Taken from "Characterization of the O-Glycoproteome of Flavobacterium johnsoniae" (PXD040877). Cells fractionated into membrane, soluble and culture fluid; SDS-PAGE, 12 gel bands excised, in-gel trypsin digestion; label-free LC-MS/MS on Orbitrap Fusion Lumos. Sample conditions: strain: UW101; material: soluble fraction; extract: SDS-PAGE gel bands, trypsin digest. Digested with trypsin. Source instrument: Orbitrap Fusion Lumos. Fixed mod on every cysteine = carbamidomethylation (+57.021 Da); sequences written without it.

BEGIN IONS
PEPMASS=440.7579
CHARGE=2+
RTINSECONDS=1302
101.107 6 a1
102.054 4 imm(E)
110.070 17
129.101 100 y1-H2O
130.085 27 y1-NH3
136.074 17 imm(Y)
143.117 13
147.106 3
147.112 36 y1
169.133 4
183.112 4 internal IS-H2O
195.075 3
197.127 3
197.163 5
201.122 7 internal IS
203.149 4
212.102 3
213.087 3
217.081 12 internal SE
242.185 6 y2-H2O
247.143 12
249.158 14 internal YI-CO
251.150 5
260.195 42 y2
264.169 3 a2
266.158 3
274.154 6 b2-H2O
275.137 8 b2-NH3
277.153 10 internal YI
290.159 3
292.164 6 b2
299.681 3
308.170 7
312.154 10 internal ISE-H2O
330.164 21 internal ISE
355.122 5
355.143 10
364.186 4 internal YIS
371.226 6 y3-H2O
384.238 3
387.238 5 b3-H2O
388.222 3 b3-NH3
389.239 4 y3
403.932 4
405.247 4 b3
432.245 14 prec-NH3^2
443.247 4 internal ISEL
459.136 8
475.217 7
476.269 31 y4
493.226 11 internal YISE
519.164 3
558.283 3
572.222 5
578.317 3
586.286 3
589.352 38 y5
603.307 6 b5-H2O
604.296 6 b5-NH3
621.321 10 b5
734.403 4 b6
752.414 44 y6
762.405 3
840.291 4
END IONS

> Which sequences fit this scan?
{"KYISELK": "near certain"}

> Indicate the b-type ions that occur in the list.
b2, b3, b5 and b6.